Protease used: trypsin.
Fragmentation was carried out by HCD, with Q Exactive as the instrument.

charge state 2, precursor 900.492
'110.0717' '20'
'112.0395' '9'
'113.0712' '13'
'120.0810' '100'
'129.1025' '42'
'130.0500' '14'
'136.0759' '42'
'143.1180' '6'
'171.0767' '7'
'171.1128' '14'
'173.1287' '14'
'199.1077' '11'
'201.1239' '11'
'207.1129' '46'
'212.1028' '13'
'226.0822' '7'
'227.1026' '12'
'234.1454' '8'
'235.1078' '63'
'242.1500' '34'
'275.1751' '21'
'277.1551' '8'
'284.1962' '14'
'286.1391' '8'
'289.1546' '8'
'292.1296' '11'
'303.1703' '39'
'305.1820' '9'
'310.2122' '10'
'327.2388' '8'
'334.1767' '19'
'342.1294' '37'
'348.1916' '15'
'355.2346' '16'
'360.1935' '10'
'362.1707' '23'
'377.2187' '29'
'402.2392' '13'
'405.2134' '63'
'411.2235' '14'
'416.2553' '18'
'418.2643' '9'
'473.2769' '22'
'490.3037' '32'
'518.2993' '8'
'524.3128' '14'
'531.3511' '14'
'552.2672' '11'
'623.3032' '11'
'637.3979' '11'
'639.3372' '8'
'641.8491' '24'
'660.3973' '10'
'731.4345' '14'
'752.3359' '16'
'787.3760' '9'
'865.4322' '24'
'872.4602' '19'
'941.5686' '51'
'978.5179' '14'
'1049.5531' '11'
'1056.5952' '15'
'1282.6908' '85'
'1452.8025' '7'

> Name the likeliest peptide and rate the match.
AYLGLPEDPIAELLASK (0.99)

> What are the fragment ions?
y2 (234.1454), y3 (305.1820), y4 (418.2643), y5 (531.3511), y6 (660.3973), y7 (731.4345), y9 (941.5686), y10 (1056.5952), y12 (1282.6908), y12^2 (641.8491), y14 (1452.8025), b2 (235.1078), b3 (348.1916), b4 (405.2134), b5 (518.2993), y1-H2O (129.1025), a2 (207.1129), a4 (377.2187), a5 (490.3037), LGL internal (284.1962), YLG internal (334.1767), PED internal (342.1294), PIAE internal (411.2235), PIAEL internal (524.3128), PEDPI internal (552.2672), PEDPIA internal (623.3032), immonium Y (136.0759)

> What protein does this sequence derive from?
Eukaryotic translation initiation factor 3 subunit B (PRT1, A0A2J8DTU9), residues 702 to 718.